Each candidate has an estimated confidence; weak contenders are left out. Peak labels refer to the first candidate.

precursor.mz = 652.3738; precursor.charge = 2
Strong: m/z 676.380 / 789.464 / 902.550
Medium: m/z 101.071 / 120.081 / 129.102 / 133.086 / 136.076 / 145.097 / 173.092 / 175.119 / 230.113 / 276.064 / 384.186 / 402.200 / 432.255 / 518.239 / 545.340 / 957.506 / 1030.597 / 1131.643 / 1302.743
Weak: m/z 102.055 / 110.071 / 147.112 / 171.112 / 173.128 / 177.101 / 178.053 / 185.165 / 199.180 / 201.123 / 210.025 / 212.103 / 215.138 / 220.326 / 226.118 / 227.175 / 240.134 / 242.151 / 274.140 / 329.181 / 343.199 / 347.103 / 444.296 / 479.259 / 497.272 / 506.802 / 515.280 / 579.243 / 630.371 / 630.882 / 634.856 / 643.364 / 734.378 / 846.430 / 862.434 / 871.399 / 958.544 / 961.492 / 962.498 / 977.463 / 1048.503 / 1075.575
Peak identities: 175.12: y1 +R | 432.26: y4 +TGV | 545.34: y5 +L | 676.38: y6 +M | 789.46: y7 +I | 902.55: y8 +I | 1030.60: y9 +Q | 1131.64: y10 +T | 173.09: b2 +TA | 274.14: b3 +T | 402.20: b4 +Q | 515.28: b5 +I | 506.80: y9-H2O++ | 384.19: b4-H2O | 497.27: b5-H2O | 145.10: a2 | 643.36: precursor-H2O++ | 199.18: int II-CO | 212.10: int TQ-H2O | 215.14: int LT | 227.18: int II | 230.11: int TQ | 242.15: int QI | 343.20: int TQI | 101.07: Imm-Q
Sequence: TATQIIMLTGVR (99%)
Modifications: none | Calculated monoisotopic mass: 1302.7330 Da | Mass error: +0.1 ppm | Backbone bonds with an ion: 8 of 11 | Order taken from the database: T1-A2, T9-V11

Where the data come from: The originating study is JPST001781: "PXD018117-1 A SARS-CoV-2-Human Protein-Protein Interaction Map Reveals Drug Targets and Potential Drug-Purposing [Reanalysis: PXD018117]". The enzyme used for digestion was trypsin. Source instrument: Q Exactive Plus.